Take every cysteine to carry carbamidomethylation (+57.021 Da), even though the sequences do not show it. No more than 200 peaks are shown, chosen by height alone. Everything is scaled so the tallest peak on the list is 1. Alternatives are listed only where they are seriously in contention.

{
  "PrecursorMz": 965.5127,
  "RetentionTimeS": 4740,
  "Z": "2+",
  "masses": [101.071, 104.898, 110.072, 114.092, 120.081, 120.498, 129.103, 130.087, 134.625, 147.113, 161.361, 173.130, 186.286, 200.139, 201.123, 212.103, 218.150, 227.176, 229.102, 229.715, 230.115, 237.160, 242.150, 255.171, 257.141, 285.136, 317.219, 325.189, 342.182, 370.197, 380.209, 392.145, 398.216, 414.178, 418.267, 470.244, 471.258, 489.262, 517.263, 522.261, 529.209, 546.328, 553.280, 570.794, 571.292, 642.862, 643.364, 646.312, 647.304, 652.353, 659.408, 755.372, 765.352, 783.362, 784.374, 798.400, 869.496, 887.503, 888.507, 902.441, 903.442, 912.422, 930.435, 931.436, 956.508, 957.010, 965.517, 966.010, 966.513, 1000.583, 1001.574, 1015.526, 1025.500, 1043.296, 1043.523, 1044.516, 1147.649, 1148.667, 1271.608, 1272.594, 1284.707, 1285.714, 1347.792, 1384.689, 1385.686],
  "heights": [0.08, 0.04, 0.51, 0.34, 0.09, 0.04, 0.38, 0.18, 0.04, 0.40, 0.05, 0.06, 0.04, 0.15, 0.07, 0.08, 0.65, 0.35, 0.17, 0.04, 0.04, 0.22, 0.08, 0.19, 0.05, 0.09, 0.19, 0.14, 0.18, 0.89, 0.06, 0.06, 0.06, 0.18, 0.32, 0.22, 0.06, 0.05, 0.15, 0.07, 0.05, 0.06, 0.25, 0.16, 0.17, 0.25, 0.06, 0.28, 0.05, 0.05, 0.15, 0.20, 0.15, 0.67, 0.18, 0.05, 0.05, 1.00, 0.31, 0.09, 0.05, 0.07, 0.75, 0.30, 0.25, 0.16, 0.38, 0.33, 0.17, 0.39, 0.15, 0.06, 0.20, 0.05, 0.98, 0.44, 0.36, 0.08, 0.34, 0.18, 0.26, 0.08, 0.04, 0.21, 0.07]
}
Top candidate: [+42.0106]-VLDFEHFLPMLQTVAK
Estimated probability: 90%
Mods: acetylation on the N-terminus
Calculated monoisotopic mass: 1929.0070 Da
Precursor error: +2.0 ppm
Matched intensity: 85%
Protein: Myosin light polypeptide 6 (MYL6, P60660)
Location: 64-79
Observed mass: 1929.011 Da
Explained peaks:
  101.071 imm. Q
  110.072 imm. H
  114.092 a1
  120.081 imm. F
  129.103 y1-H2O
  130.087 y1-NH3
  147.113 y1
  200.139 y2-H2O
  201.123 y2-NH3
  212.103 internal QT-H2O
  218.150 y2
  227.176 a2
  229.102 internal PM
  230.115 internal QT
  237.160 b2-H2O
  242.150 internal LQ
  255.171 b2
  257.141 internal HF-CO
  285.136 internal HF
  317.219 y3
  342.182 internal LPM
  370.197 b3
  392.145 internal DFE
  398.216 internal HFL
  414.178 internal FEH
  418.267 y4
  470.244 internal PMLQ
  517.263 b4
  522.261 b8^2+
  546.328 y5
  570.794 b9^2+
  571.292 internal PMLQT
  642.862 y11^2+
  643.364 y11^2+ 13C
  646.312 b5
  659.408 y6
  755.372 a6
  765.352 b6-H2O
  783.362 b6
  798.400 b13-H2O^2+
  869.496 y8-H2O
  887.503 y8
  888.507 y8 13C
  902.441 a7
  903.442 a7 13C
  912.422 b7-H2O
  930.435 b7
  931.436 b7 13C
  956.508 parent-H2O^2+
  957.010 parent-H2O^2+ 13C
  965.517 parent^2+
  1000.583 y9
  1015.526 a8
  1025.500 b8-H2O
  1043.523 b8
  1147.649 y10
  1271.608 b10
  1284.707 y11
  1285.714 y11 13C
  1384.689 b11
  1385.686 b11 13C

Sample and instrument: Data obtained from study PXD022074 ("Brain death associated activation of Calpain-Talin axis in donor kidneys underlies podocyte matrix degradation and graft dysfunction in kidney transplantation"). Material from Homo sapiens was analysed. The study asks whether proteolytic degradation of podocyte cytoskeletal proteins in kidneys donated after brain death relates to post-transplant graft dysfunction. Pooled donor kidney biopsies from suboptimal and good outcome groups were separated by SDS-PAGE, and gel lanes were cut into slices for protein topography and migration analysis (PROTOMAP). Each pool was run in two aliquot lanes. Recorded for this sample: run type: fraction series; material: kidney cortex biopsy, pooled; fraction: gel slice 21. Proteolytic enzyme: trypsin. What were the spectra measured on? Q Exactive HF.